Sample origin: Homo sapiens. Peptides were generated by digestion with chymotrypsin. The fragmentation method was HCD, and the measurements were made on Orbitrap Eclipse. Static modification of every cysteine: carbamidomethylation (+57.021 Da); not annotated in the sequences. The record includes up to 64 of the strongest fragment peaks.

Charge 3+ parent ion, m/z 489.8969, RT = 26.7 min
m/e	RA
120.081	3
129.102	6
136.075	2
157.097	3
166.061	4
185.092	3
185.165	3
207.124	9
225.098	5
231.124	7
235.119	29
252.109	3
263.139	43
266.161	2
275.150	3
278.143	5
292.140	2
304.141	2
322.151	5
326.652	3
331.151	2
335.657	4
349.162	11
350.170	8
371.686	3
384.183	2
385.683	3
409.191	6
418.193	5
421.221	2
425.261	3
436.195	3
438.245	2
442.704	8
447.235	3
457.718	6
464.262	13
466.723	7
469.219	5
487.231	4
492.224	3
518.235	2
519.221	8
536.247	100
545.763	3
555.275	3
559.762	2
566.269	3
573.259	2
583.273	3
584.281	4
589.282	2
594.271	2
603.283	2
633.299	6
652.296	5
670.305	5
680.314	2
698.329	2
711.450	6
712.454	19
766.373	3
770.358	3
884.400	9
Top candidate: RYTDPHNPHSPF (99%)
Formula: C66H90N20O19
Precursor error: -0.2 ppm
Matched intensity: 75%
Bonds covered: 8 of 11
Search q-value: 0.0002
Source protein: Leucine--tRNA ligase, mitochondrial (LARS2, Q15031)
Residues: 532-543
Species: Homo sapiens
Observed mass: 1466.669 Da
Annotation:
mz,ion
120.081,immonium F
136.075,immonium Y
157.097,internal SP-28
185.092,internal SP
207.124,internal PH-28
225.098,internal HS
235.119,internal PH
252.109,internal HN
263.139,y2
304.141,internal PHS-18
322.151,internal PHS
349.162,internal PHN
350.170,y3
385.683,b6(2+)
409.191,y7-18(2+)
418.193,y7(2+)
421.221,b3
436.195,internal NPHS
442.704,b7(2+)
457.718,y8-18(2+)
466.723,y8(2+)
469.219,y4-18
487.231,y4
518.235,b4-18
519.221,b4-17
536.247,b4
559.762,b9(2+)
566.269,y5-18
583.273,internal PHNPH
584.281,y5
594.271,b10-18(2+)
603.283,b10(2+)
633.299,b5
670.305,internal PHNPHS
680.314,y6-18
698.329,y6
770.358,b6
884.400,b7